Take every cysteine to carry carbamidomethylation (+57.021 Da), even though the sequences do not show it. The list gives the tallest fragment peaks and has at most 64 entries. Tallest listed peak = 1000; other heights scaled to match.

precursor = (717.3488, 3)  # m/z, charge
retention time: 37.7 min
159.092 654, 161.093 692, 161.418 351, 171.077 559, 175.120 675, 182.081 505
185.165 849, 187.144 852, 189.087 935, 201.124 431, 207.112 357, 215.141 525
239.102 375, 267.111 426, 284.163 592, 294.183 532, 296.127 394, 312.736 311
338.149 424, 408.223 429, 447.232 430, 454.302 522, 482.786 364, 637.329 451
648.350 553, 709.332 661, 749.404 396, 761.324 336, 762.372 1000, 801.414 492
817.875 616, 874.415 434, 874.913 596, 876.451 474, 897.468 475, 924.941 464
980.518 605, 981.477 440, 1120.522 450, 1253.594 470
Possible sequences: {"STLTLLNDHDSLMWDNFK": "fairly confident"}
Modified residues: none; Formula: C95H144N24O31S; Mass error: +4.4 ppm; Intensity explained: 38%; Observed mass: 2149.025 Da; Order taken from the database: S1-T2, N7-M13, W14-D15, F17-K18
Labelled peaks: 159.092 immonium W; 161.093 a2; 171.077 b2-H2O; 189.087 b2; 284.163 b3-H2O; 294.183 y2; 408.223 y3; 709.332 y5; 761.324 y12(2+); 817.875 y13(2+); 874.415 y14(2+); 874.913 y14(2+) iso1; 924.941 y15(2+); 981.477 y16(2+)

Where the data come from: Conditions of this sample: organism: Plasmodium falciparum; strain: NF54; extract: streptavidin pull-down of biotinylated proteins; method: nanoLC-MS/MS Orbitrap Exploris 480 DDA positive mode. Proteins were digested with trypsin. Peptides were fragmented with HCD.